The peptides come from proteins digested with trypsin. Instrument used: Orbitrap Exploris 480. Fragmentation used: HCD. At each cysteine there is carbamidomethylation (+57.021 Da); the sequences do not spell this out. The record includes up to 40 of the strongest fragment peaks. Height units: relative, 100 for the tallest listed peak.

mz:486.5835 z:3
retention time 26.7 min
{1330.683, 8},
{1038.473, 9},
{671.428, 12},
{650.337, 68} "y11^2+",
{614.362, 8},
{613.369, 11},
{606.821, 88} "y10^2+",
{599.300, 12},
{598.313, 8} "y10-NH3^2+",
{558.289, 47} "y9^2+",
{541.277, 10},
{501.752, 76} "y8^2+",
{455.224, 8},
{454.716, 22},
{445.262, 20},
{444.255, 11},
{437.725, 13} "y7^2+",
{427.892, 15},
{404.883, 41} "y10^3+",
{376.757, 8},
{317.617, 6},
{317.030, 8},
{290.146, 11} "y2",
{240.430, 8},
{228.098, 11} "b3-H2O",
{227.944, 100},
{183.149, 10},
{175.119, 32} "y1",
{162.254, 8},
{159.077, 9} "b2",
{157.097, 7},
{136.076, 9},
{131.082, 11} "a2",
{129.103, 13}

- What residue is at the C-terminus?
  It is arginine (R).

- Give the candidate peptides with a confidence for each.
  {"GTSPLQIDRAEDR": 0.99}